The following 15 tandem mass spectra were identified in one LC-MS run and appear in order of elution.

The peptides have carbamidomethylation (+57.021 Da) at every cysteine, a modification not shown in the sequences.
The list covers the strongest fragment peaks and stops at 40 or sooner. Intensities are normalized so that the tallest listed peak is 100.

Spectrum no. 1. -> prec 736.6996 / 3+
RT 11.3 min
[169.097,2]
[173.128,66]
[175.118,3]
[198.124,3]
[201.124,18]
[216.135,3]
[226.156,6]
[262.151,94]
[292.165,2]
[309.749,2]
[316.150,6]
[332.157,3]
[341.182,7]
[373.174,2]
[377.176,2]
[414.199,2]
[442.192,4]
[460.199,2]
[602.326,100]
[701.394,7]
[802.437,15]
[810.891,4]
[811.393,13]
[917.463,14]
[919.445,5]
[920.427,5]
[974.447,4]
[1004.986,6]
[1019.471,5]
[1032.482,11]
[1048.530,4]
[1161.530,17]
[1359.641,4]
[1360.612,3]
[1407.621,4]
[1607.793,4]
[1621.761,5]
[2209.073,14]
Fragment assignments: y1 +R at 175.118; y2 +S at 262.151; y3 +D at 377.176; y5 +PK at 602.326; y6 +V at 701.394; y7 +T at 802.437; y8 +D at 917.463; y9 +D at 1032.482; y10 +E at 1161.530; y14++ at 810.891; b2 +SL at 201.124; b3 +D at 316.150; b4 +G at 373.174; b5 +S at 460.199; b9 at 919.445; b5-H2O at 442.192; a2 at 173.128; int. PA at 169.097; int. SK-H2O at 198.124; int. SK at 216.135; int. KP at 226.156; int. YK at 292.165; int. PAY at 332.157; int. PKD at 341.182
What it could be:
1) SLDGSKPAYKEDDTVPKDSR | 0.99

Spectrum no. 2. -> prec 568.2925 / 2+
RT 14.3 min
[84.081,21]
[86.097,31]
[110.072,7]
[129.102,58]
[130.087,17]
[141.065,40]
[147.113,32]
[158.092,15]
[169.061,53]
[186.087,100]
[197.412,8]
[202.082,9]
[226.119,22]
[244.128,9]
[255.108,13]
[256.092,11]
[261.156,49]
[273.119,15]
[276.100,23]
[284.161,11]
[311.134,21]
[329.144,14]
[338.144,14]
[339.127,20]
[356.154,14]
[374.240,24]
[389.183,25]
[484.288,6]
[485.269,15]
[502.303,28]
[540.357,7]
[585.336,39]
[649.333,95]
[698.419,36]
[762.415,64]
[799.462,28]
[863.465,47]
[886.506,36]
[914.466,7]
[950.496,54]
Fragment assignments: y1 +K at 147.113; y2 +N at 261.156; y3 +L at 374.240; y4 +Q at 502.303; y5 +M(ox) at 649.333; y6 +I at 762.415; y7 +T at 863.465; y8 +S at 950.496; b2 +AN at 186.087; b3 +S at 273.119; y1-H2O at 129.102; y1-NH3 at 130.087; y2-NH3 at 244.128; y4-H2O at 484.288; y4-NH3 at 485.269; y5-CH4SO at 585.336; y6-CH4SO at 698.419; y7-CH4SO at 799.462; b2-NH3 at 169.061; b3-H2O at 255.108; b3-NH3 at 256.092; b4-H2O at 356.154; a2 at 158.092; int. NS at 202.082; int. M(ox)Q at 276.100; int. IM(ox)Q at 389.183; imm(K-NH3) at 84.081; imm(L/I) at 86.097
What it could be:
1) ANSTIM(ox)QLNK | 0.99

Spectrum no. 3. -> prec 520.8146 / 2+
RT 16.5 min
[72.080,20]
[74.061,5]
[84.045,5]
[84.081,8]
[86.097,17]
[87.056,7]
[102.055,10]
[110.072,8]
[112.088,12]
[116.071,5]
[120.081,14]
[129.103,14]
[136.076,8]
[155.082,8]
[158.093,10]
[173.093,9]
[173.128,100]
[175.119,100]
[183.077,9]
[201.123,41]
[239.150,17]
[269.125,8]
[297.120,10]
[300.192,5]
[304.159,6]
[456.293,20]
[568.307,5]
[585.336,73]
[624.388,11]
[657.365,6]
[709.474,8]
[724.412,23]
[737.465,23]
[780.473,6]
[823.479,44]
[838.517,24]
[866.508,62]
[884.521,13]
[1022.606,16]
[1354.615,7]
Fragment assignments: y1 +R at 175.119; y2 +E at 304.159; y5 +PAL at 585.336; b2 +SI at 201.123; b3 +V at 300.192; b4 +R at 456.293; b6 +PA at 624.388; b7 +L at 737.465; b8 +E at 866.508; y1-NH3 at 158.093; y5-NH3 at 568.307; y6-NH3 at 724.412; y7-NH3 at 823.479; a2 at 173.128; a7 at 709.474; a8 at 838.517; imm(V) at 72.080; imm(E-H2O) at 84.045; imm(L/I) at 86.097; imm(E) at 102.055; imm(R-NH3) at 112.088
What it could be:
1) SIVRPALER | 0.99

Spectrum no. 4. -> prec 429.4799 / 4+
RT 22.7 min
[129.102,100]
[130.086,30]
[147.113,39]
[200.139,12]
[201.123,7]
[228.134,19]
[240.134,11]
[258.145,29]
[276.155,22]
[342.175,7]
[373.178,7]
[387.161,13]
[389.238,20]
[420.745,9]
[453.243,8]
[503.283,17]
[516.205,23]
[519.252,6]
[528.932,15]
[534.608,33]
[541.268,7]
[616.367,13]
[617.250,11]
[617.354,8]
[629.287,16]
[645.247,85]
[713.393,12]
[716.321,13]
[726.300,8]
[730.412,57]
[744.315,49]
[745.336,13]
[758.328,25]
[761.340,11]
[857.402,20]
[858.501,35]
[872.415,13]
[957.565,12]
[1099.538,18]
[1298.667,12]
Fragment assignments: y1 +K at 147.113; y2 +E at 276.155; y3 +I at 389.238; y4 +N at 503.283; y5 +L at 616.367; y6 +N at 730.412; y7 +K at 858.501; y8 +V at 957.565; y13+++ at 534.608; b5 at 629.287; b6 +E at 758.328; b7 +V at 857.402; b9 +KN at 1099.538; y1-H2O at 129.102; y1-NH3 at 130.086; y2-H2O at 258.145; y6-NH3 at 713.393; y7-H2O++ at 420.745; b9-H2O++ at 541.268; a2 at 201.123; int. NL-CO at 200.139; int. NL at 228.134; int. NLN at 342.175; int. DRD at 387.161; int. DRDE at 516.205
What it could be:
1) IDRDEEVKNLNIEK | 0.99

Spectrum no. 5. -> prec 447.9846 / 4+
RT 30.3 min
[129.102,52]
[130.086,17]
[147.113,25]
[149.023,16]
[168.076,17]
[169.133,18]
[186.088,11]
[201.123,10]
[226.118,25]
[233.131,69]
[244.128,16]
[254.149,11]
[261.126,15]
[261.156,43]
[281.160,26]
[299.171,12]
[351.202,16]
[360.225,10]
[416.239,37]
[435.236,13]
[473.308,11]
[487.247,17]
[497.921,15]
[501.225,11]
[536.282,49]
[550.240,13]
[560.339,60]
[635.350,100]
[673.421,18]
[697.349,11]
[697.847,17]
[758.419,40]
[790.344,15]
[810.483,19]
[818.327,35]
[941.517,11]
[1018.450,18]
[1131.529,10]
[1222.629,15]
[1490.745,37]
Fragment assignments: y1 +K at 147.113; y2 +N at 261.156; y3 +V at 360.225; y4 +L at 473.308; y5 +S at 560.339; y6 +I at 673.421; y7 +H at 810.483; y8 +M at 941.517; y11 +SGH at 1222.629; y13++ +GN at 697.349; y14 +P at 1490.745; b2 +QG at 186.088; b3 +L at 299.171; y1-H2O at 129.102; y1-NH3 at 130.086; y2-NH3 at 244.128; b2-H2O at 168.076; b3-H2O at 281.160; b5-H2O at 435.236; b11-NH3++ at 550.240; y13++ iso1 at 697.847
What it could be:
1) QGLPGNSGHMHISLVNK | 0.99

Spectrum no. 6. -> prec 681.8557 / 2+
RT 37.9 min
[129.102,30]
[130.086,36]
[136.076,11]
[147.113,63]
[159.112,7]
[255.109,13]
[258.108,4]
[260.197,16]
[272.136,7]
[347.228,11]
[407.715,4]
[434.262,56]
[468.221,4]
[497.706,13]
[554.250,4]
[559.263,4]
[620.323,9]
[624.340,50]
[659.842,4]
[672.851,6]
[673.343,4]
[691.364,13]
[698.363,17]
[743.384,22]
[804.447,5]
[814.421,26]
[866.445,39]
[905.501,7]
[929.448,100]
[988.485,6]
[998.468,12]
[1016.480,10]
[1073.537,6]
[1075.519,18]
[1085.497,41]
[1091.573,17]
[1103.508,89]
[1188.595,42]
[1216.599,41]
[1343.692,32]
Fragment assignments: y1 +K at 147.113; y2 +I at 260.197; y3 +S at 347.228; y4 +S at 434.262; y6 +AD at 620.323; y7 +A at 691.364; y8 +L at 804.447; y9 +T at 905.501; y10 +W at 1091.573; y11++ +R at 624.340; b2 +DR at 272.136; b4 +WT at 559.263; b6 +LA at 743.384; b7 +A at 814.421; b7++ at 407.715; b8 +D at 929.448; b9 +S at 1016.480; b10 +S at 1103.508; b11 +I at 1216.599; y1-H2O at 129.102; y1-NH3 at 130.086; b2-NH3 at 255.109; b9-H2O at 998.468; b10-H2O at 1085.497; a9 at 988.485; a10 at 1075.519; a11 at 1188.595; precursor-H2O++ at 672.851; precursor-NH3++ at 673.343; int. AAD at 258.108
What it could be:
1) DRWTLAADSSIK | 0.99

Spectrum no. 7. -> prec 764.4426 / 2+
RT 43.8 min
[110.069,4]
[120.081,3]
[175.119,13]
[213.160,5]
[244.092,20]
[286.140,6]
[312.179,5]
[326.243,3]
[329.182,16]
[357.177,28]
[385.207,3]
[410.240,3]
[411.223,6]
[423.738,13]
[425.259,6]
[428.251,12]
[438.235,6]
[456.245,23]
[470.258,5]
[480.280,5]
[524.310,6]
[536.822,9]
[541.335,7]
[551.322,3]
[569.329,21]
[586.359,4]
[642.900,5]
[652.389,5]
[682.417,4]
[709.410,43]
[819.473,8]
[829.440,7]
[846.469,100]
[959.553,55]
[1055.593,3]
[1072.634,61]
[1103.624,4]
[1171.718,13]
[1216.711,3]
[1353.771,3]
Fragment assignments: y1 +R at 175.119; y2 +H at 312.179; y3 +L at 425.259; y5 +NI at 652.389; y6 +G at 709.410; y7 +H at 846.469; y7++ at 423.738; y8 +I at 959.553; y8++ at 480.280; y9 +L at 1072.634; y9++ at 536.822; y10++ +V at 586.359; y11++ +L at 642.900; b3 +AGD at 244.092; b4 +L at 357.177; b5 +V at 456.245; b6 +L at 569.329; b7 +I at 682.417; b8 +H at 819.473; b8++ at 410.240; b11 +GNI at 1103.624; b12 +L at 1216.711; b13 +H at 1353.771; y7-NH3 at 829.440; b5-H2O at 438.235; b6-H2O at 551.322; a4 at 329.182; a5 at 428.251; a6 at 541.335; int. LV at 213.160; int. GDL at 286.140; int. LVL at 326.243; int. GDLV at 385.207; imm(H) at 110.069
What it could be:
1) AGDLVLIHGNILHR | 0.99

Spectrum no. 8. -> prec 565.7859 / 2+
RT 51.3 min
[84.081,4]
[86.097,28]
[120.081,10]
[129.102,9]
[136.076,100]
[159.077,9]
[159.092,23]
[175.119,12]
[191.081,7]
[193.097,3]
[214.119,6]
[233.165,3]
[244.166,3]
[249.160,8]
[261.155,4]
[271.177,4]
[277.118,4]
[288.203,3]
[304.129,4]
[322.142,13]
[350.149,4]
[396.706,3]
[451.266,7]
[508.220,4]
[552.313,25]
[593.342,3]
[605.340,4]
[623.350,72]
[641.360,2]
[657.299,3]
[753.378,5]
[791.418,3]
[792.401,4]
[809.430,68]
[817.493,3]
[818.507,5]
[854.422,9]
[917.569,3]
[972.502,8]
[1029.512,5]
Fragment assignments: y1 +R at 175.119; y2 +L at 288.203; y3 +Y at 451.266; y4 +T at 552.313; y5 +A at 623.350; y6 +W at 809.430; y7 +Y at 972.502; y8 +G at 1029.512; b2 +TG at 159.077; b3 +Y at 322.142; b4 +W at 508.220; y2-NH3 at 271.177; y5-H2O at 605.340; y6-H2O at 791.418; y6-NH3 at 792.401; y6-NH3++ at 396.706; b3-H2O at 304.129; int. YW at 350.149; imm(L/I) at 86.097; imm(Y) at 136.076; imm(W) at 159.092
What it could be:
1) TGYWATYLR | 0.99

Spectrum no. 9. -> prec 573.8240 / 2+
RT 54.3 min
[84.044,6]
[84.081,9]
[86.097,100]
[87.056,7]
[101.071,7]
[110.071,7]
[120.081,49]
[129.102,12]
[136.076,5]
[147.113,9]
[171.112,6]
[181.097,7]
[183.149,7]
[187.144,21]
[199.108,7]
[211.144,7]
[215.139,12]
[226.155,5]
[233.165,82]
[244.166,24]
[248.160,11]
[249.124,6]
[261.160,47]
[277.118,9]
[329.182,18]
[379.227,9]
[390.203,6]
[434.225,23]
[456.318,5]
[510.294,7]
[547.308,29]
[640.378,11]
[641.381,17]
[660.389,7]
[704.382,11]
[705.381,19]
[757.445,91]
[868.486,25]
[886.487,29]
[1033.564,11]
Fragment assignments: y1 +K at 147.113; y2 +T at 248.160; y4 +GE at 434.225; y5 +L at 547.308; y6 +I at 660.389; y7 +P at 757.445; y7++ at 379.227; y8 +E at 886.487; y9 +F at 1033.564; b2 +IF at 261.160; b3 +E at 390.203; y1-H2O at 129.102; a2 at 233.165; int. LG at 171.112; int. PI-CO at 183.149; int. PI at 211.144; int. FE-CO at 249.124; int. FE at 277.118; int. PILGE at 510.294; imm(E-H2O) at 84.044; imm(K-NH3) at 84.081; imm(L/I) at 86.097; imm(F) at 120.081
What it could be:
1) IFEPILGETK | 0.99

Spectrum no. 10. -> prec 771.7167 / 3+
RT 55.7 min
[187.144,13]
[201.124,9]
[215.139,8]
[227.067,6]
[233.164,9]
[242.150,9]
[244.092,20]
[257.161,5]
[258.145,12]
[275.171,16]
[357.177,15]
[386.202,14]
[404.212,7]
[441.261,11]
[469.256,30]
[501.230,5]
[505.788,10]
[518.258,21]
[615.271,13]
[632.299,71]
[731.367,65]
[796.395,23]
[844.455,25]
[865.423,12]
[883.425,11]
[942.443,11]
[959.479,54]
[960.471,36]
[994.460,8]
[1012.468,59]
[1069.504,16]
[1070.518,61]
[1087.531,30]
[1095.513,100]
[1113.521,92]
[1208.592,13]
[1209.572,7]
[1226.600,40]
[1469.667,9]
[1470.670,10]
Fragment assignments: y2 +QK at 275.171; y3 +E at 404.212; y4 +N at 518.258; y5 +N at 632.299; y6 +V at 731.367; y7 +L at 844.455; y8 +D at 959.479; y9 +Q at 1087.531; b4 at 469.256; b7 +PTE at 796.395; b8 +S at 883.425; b9 +E at 1012.468; b10 +T at 1113.521; b11 +L at 1226.600; b13 +QD at 1469.667; y2-H2O at 257.161; y2-NH3 at 258.145; y3-H2O at 386.202; y4-NH3 at 501.230; y5-NH3 at 615.271; y6-H2O++ at 357.177; y8-NH3 at 942.443; y9-NH3 at 1070.518; b8-H2O at 865.423; b9-H2O at 994.460; b10-H2O at 1095.513; b11-H2O at 1208.592; a2 at 233.164; a4 at 441.261; int. TL-CO at 187.144; int. TL at 215.139; int. LQ at 242.150; int. QD at 244.092; b13 iso1 at 1470.670
What it could be:
1) FLAHPTESETLQDLVNNEQK | 0.99

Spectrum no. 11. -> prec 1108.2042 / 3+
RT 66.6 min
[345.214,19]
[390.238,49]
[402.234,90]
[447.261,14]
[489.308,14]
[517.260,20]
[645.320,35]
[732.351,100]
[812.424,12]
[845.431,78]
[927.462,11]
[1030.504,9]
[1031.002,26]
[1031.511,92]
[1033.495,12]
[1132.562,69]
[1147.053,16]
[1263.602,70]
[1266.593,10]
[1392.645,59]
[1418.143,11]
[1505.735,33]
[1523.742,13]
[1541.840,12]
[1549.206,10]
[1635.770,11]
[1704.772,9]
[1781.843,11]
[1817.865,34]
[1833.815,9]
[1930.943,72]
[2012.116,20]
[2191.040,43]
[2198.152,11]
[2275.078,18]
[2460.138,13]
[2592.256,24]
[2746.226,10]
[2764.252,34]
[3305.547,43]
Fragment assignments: y3 +PTK at 345.214; y4 +G at 402.234; y5 +D at 517.260; y7 +GA at 645.320; y8 +S at 732.351; y9 +I at 845.431; y10 +W at 1031.511; y11 +T at 1132.562; y12 +M at 1263.602; y13 +E at 1392.645; y14 +L at 1505.735; y16 +FE at 1781.843; b3 +IIY at 390.238; b4 +V at 489.308; b7 +AHD at 812.424; b8 +D at 927.462; b15 at 1817.865; b16 +L at 1930.943; b17++ +E at 1030.504; b18 +M at 2191.040; y24-NH3 at 2746.226; b11-H2O at 1266.593; b13-H2O at 1523.742; b19-NH3 at 2275.078; b20-H2O at 2460.138; int. IYVA at 447.261
What it could be:
1) IIYVAHDDNKDKEFELEMTWISGADGPTK | 0.99

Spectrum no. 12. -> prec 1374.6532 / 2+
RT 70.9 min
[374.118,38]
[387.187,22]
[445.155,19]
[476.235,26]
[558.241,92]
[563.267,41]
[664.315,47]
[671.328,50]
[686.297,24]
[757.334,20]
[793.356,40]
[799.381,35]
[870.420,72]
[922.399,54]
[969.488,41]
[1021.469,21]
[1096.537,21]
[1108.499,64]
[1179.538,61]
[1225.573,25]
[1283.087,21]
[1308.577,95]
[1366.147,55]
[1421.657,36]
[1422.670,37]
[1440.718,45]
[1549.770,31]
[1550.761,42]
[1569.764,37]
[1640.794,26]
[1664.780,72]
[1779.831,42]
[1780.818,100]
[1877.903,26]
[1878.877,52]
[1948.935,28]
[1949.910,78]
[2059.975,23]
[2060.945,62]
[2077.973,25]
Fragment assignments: y4 at 476.235; y5 +S at 563.267; y6 +T at 664.315; y7 +E at 793.356; y8 +E at 922.399; y9 +V at 1021.469; y10 +S at 1108.499; y11 +A at 1179.538; y12 +E at 1308.577; y13 +I at 1421.657; y14 +K at 1549.770; y15 +D at 1664.780; y17 +VD at 1878.877; y18 +A at 1949.910; y19 +Q at 2077.973; b5 at 558.241; b6 +I at 671.328; b7 +Q at 799.381; b8 +A at 870.420; b9 +V at 969.488; b13 at 1440.718; b14 +E at 1569.764; b15 +A at 1640.794; y3-H2O at 387.187; y19-H2O at 2059.975; y19-NH3 at 2060.945; precursor-NH3++ at 1366.147; int. DEE at 374.118; y13 iso1 at 1422.670; y14 iso1 at 1550.761
What it could be:
1) AIDEEIQAVDDKIEASVEETSAEEK | 0.99

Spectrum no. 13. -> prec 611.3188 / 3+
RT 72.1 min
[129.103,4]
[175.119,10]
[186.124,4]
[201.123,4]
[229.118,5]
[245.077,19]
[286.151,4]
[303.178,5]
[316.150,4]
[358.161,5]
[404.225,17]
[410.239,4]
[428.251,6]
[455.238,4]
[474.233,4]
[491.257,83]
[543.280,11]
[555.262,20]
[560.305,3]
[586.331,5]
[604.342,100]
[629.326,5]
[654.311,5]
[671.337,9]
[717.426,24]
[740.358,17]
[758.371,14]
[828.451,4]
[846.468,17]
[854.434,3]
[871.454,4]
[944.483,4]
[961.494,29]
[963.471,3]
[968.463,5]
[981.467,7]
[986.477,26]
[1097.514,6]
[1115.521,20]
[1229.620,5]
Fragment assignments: y1 +R at 175.119; y2 +Q at 303.178; y3 +T at 404.225; y4 +S at 491.257; y5 +L at 604.342; y6 +I at 717.426; y7 +E at 846.468; y8 +D at 961.494; b4 at 428.251; b5 +D at 543.280; b6 +Q at 671.337; b7 +S at 758.371; b8 +L at 871.454; b9 +D at 986.477; b10 +E at 1115.521; y2-NH3 at 286.151; y4-NH3 at 474.233; y5-H2O at 586.331; y7-H2O at 828.451; b4-H2O at 410.239; b6-NH3 at 654.311; b7-H2O at 740.358; b8-NH3 at 854.434; b9-H2O at 968.463; b10-H2O at 1097.514; int. GK at 186.124; int. SL at 201.123; int. LD at 229.118; int. DE at 245.077; int. SLD at 316.150; int. LDE at 358.161
What it could be:
1) (ac)-SGKLDQSLDEILSTQR | 0.99

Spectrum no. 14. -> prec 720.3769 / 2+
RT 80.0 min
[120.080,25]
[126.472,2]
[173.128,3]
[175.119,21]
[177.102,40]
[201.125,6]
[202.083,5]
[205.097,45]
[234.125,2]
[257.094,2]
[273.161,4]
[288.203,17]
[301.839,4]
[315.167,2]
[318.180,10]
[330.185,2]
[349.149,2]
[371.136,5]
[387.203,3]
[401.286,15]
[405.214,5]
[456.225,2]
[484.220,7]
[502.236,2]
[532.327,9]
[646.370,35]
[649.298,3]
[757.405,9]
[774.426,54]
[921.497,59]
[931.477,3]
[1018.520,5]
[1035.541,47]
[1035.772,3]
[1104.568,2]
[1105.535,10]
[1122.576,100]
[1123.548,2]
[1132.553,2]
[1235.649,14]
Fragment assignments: y1 +R at 175.119; y2 +I at 288.203; y3 +I at 401.286; y4 +M at 532.327; y5 +N at 646.370; y6 +Q at 774.426; y7 +F at 921.497; y8 +N at 1035.541; y9 +S at 1122.576; y10 +L at 1235.649; b2 +GF at 205.097; b3 +L at 318.180; b4 +S at 405.214; y6-NH3 at 757.405; y8-NH3 at 1018.520; y9-H2O at 1104.568; y9-NH3 at 1105.535; b4-H2O at 387.203; b6-NH3 at 649.298; a2 at 177.102; int. LS-CO at 173.128; int. LS at 201.125; int. SN at 202.083; int. LSN at 315.167; int. SNF at 349.149; imm(F) at 120.080
What it could be:
1) GFLSNFQNMIIR | 0.99

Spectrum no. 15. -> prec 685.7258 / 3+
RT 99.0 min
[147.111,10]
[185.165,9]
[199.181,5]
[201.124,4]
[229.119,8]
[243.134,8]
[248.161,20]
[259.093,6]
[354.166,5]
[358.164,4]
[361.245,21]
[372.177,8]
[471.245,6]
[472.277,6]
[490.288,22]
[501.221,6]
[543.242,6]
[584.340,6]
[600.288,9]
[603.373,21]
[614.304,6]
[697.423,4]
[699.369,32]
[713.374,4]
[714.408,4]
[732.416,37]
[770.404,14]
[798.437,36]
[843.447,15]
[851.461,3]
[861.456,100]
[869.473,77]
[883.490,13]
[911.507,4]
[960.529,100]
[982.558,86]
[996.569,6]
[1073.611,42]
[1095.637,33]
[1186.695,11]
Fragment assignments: y1 +K at 147.111; y2 +T at 248.161; y3 +L at 361.245; y4 +E at 490.288; y5 +L at 603.373; y6 +E at 732.416; y7 +E at 861.456; y8 +V at 960.529; y9 +L at 1073.611; y10 +L at 1186.695; b6 at 584.340; b7 +D at 699.369; b8 +V at 798.437; b9 +A at 869.473; b10 +L at 982.558; b11 +L at 1095.637; y4-H2O at 472.277; y6-H2O at 714.408; y7-H2O at 843.447; b9-H2O at 851.461; int. VE-CO at 201.124; int. VE at 229.119; int. EL at 243.134; int. EE at 259.093; int. EEL-H2O at 354.166; int. VEE at 358.164; int. EEL at 372.177; int. LVEE at 471.245; int. EELE at 501.221
What it could be:
1) VKVDAADVALLVEELELTK | 0.99

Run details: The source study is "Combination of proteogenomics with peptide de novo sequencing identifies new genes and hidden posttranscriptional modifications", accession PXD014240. The specimen is from Sordaria macrospora. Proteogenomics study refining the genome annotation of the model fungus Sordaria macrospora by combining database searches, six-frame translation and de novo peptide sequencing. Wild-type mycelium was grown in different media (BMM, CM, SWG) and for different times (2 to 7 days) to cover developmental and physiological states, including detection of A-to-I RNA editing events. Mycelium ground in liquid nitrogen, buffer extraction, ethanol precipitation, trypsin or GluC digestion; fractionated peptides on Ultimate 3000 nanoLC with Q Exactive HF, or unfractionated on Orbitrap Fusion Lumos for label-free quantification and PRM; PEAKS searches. Sample conditions: strain: R19027 (wild type); genotype: wild type; genome: PRJNA391581; material: mycelium; time: 7 days; medium: BMM liquid medium; method: trypsin digestion, pH 8. The protease used was trypsin.